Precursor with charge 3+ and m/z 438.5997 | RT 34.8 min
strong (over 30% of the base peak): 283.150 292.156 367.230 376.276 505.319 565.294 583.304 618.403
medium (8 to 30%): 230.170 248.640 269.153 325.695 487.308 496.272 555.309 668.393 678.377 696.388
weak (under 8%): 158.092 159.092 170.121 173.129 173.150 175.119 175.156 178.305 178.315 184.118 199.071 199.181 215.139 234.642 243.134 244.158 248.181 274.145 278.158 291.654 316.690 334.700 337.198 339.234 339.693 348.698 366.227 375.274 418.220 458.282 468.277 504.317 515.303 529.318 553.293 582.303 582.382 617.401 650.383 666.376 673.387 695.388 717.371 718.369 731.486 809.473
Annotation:
376.276: y1 +K[+229.1629]
505.319: y2 +E
618.403: y3 +L
731.486: y4 +L
367.230: b1 +[+229.1629]-H
184.118: b1++
496.272: b2 +E
248.640: b2++
583.304: b3 +S
292.156: b3++
696.388: b4 +L
348.698: b4++
809.473: b5 +L
487.308: y2-H2O
244.158: y2-H2O++
565.294: b3-H2O
283.150: b3-H2O++
678.377: b4-H2O
339.693: b4-H2O++
339.234: a1
468.277: a2
555.309: a3
668.393: a4
215.139: LE-CO internal
243.134: LE internal
230.170: tag ion
Likeliest peptide: [+229.1629]-HESLLEK[+229.1629]
Confidence in the match: 0.99
Competing matches: none close
PTMs: a TMT 6/10/11-plex tag on the N-terminus and a TMT 6/10/11-plex tag on K7; Monoisotopic mass: 1312.7756 Da; Precursor mass error: +1.2 ppm; Intensity explained: 84%; From protein: Dehydrin ERD14 (ERD14, P42763); Organism: Arabidopsis thaliana; Residues whose order the peaks leave open: none

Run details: Species: Arabidopsis thaliana. Protein cleavage by trypsin. Instrument and fragmentation method: Orbitrap Fusion Lumos, HCD.